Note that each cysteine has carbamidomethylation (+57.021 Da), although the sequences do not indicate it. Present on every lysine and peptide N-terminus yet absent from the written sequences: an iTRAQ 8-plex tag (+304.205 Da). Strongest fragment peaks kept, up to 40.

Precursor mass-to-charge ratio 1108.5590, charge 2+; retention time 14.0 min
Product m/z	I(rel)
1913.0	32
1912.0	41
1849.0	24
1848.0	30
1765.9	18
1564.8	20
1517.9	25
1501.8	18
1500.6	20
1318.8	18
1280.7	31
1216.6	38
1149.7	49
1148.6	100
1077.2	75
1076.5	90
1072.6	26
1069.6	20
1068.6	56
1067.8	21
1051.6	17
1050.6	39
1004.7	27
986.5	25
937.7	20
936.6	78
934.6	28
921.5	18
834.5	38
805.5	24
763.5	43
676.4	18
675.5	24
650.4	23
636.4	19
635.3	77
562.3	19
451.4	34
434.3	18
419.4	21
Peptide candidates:
1. NTDQASM[+15.9949]PDNTAAQK | 99%
Mods: oxidation on M7
Formula: C76[13C]14H150N26[15N]2O34S
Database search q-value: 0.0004
Peak identities: 1148.6 (y8), 936.6 (y6), 635.3 (b3), 1068.6 (b7), 1149.7 (y8 iso1), 763.5 (b4), 1050.6 (b7-H2O), 834.5 (b5), 451.4 (y1), 1280.7 (b9), 805.5 (y5-NH3), 650.4 (y3), 419.4 (b1), 937.7 (y6 iso1), 1069.6 (b7 iso1), 1564.8 (y12-NH3), 562.3 (y2-NH3), 636.4 (b3 iso1), 921.5 (b6), 434.3 (y1-NH3), 1765.9 (b14), 1051.6 (y7)

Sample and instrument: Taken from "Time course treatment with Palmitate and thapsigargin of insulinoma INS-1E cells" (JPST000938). organism=Rattus rattus. Conditions of this sample: material: INS-1E insulinoma cells; strain: INS-1E. Proteins were proteolysed with trypsin. The spectra come from LTQ Orbitrap Velos, and fragmentation was by CID. Fragment masses are of low resolution, good to about 0.5 m/z.